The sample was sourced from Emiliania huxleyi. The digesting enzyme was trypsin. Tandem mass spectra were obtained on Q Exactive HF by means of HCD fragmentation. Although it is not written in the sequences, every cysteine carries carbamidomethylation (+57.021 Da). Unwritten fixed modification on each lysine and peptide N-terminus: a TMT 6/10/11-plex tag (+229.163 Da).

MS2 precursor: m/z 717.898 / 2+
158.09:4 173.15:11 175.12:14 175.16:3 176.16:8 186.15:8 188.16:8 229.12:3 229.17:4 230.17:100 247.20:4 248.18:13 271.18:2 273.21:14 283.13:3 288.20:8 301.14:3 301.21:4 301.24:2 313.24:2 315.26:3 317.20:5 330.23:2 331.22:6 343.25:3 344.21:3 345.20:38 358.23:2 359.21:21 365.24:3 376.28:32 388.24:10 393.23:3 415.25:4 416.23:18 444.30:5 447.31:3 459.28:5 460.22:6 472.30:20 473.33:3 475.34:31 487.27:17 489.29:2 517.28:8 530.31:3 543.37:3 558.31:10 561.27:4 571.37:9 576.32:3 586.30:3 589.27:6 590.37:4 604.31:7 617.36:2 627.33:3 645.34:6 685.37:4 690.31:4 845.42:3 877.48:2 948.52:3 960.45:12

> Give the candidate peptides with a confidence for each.
DAAASAEDVK, confident

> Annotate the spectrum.
| m/z | ion |
|---|---|
| 230.17 | cleaved tag |
| 345.20 | b(1) |
| 376.28 | y(1) |
| 475.34 | y(2) |
| 416.23 | b(2) |
| 487.27 | b(3) |
| 960.45 | b(8) |
| 388.24 | a(2) |
| 558.31 | b(4) |
| 645.34 | b(5) |
| 459.28 | a(3) |
| 317.20 | a(1) |
| 590.37 | y(3) |
| 845.42 | b(7) |
| 530.31 | a(4) |
| 627.33 | b(5)-H2O |
| 948.52 | y(7) |
| 877.48 | y(6) |

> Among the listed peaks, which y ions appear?
y1, y2, y3, y6 and y7.

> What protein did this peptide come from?
Uncharacterized protein (EHUX00137_LOCUS22040, A0A7S3WI42), residues 190 to 199.